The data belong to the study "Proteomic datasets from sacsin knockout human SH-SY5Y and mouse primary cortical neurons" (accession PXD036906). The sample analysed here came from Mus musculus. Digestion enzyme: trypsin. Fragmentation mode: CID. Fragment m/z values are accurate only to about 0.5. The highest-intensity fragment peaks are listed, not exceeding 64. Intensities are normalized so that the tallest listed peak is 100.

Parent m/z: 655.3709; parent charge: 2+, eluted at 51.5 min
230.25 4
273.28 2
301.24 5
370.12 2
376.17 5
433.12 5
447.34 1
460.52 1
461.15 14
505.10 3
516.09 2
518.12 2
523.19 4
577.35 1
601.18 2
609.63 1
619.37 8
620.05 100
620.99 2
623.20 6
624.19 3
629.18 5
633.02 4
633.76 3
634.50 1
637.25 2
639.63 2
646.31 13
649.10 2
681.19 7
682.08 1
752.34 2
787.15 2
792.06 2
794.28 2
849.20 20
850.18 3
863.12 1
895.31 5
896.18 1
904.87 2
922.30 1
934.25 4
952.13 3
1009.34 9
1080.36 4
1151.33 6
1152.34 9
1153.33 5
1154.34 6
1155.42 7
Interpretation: (+229.16)-AC(+57.02)PAGTFK(+229.16)
Probability correct: 0.99
Formula: C53[13C]8H98N12[15N]2O15S
Theoretical neutral mass: 1308.7266 Da
Precursor mass error: +0.5 ppm
Protein: Ephrin type-B receptor 1 (Ephb1, Q8CBF3)
Location: 269-276
Protein's organism: Mus musculus
Precursor neutral mass: 1308.727 Da
Order taken from the database: G5-T6
Assigned peaks: 376.17 (y1) | 523.19 (y2) | 681.19 (y4) | 752.34 (y5) | 849.20 (y6) | 1009.34 (y7) | 301.24 (b1) | 461.15 (b2) | 629.18 (b4) | 934.25 (b7) | 433.12 (a2) | 646.31 (prec-18^2) | 682.08 (y4 iso1) | 850.18 (y6 iso1)